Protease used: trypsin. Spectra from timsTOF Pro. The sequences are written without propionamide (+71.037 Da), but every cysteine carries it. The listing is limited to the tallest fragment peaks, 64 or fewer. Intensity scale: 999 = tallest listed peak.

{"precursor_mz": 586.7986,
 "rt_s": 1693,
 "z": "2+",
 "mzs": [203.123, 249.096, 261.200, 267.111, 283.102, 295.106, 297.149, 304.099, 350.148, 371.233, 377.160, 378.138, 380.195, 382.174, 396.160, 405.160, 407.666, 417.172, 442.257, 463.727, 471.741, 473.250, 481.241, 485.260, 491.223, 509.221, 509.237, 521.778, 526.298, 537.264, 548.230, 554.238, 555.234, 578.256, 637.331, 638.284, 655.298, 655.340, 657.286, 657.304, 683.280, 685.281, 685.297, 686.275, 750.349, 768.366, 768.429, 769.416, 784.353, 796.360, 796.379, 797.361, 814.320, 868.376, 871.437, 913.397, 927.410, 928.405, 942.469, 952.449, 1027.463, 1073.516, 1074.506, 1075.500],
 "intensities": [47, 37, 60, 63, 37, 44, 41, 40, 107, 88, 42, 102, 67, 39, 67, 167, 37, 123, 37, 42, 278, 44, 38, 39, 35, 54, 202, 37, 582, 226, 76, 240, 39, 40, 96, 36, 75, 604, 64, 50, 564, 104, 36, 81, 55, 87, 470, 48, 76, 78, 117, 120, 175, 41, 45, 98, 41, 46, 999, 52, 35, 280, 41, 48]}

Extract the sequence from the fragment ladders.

For the precursor at m/z 586.7986 in charge state 2+, the neutral mass is 1171.583 Da.

y series, reading in from the C-terminus, initial value water plus a proton (19.018):
y 526.298: +507.280 = a gap, not read here
y 655.340: +129.042 = E
y 768.429: +113.089 = L/I
y 942.469: +174.040 = C(+71.04)
y 1073.516: +131.047 = M
The last y ion falls 99.07 short of MH+, which corresponds to V

b ladder as read from the N-terminus, with a proton (1.007) as the base:
b 405.160: +404.153 = a gap, not read here
b 784.353: +379.193 = a gap, not read here
b 913.397: +129.044 = E
Subtracting water and the last b ion from MH+: 241.18 = possibly K + L/I (order not shown)

b 784.353 plus y 526.298 differs from the neutral mass plus two protons by 137.05 = H

Partial sequence: VMCLEHE[241.18 Da]. L stands for leucine or isoleucine, which have the same mass.

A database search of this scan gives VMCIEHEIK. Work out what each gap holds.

IK weighs 241.179, for the gap of 241.18.
Whole peptide: calculated 1171.573 Da, measured 1171.583.

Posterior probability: 99%
Ion assignments:
a2	203.123
EH internal	267.111
y3-H2O	371.233
IEH internal	380.195
b3	405.160
y7 2+	471.741
IEHE internal	509.237
y4	526.298
y8 2+	537.264
CIEH internal	554.238
y5-H2O	637.331
y5	655.340
y6	768.429
b6	784.353
b7	913.397
y7	942.469
y8	1073.516